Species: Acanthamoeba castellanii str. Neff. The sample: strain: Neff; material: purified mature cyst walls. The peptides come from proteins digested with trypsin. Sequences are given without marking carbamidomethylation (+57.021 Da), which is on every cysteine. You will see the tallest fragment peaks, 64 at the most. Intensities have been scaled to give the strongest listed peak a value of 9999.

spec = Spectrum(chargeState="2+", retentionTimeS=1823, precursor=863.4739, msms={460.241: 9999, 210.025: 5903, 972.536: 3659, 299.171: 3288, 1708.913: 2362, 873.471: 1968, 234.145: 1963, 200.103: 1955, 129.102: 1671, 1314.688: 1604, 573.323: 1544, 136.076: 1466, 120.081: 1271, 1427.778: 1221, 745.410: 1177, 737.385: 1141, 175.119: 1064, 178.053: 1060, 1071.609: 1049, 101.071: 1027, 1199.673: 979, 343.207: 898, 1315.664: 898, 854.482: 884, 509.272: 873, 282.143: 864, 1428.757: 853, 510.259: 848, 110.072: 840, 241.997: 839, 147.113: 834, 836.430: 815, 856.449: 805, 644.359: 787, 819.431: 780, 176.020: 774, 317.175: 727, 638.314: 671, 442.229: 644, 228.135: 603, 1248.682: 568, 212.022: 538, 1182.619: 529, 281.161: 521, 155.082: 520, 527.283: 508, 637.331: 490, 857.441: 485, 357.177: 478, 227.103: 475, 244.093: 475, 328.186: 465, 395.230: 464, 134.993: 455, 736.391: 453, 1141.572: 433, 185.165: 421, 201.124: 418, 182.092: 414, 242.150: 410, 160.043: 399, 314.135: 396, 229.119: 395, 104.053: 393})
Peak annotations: y1 (147.113), y2 (234.145), y4 (460.241), y5 (573.323), y6 (644.359), y7 (745.410), y8 (873.471), y9 (972.536), y10 (1071.609), y11 (1199.673), y12 (1314.688), y13 (1427.778), b2 (200.103), b3 (299.171), b5 (527.283), y1-H2O (129.102), y4-H2O (442.229), y8-NH3 (856.449), b2-H2O (182.092), b3-H2O (281.161), b3-NH3 (282.143), b4-NH3 (395.230), b5-H2O (509.272), b5-NH3 (510.259), b6-H2O (637.331), b6-NH3 (638.314), b7-NH3 (737.385), a1 (101.071), internal LD-CO (201.124), internal PE (227.103), internal QV (228.135), internal LD (229.119), internal DQ (244.093), internal PES (314.135), internal VLD (328.186), internal LDQ (357.177)
Proposed peptide: QAVLDQVVQTALPESK - 99%
Modified residues: none
Molecular formula: C75H128N20O26
Mass error: +1.4 ppm
Share of listed intensity explained: 63%
Bonds covered: 13 of 15
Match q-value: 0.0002
Protein match: Clathrin heavy chain (ACA1_167070, L8H0U7)
Precursor neutral mass: 1724.933 Da
Order taken from the database: Q1-A2, P13-E14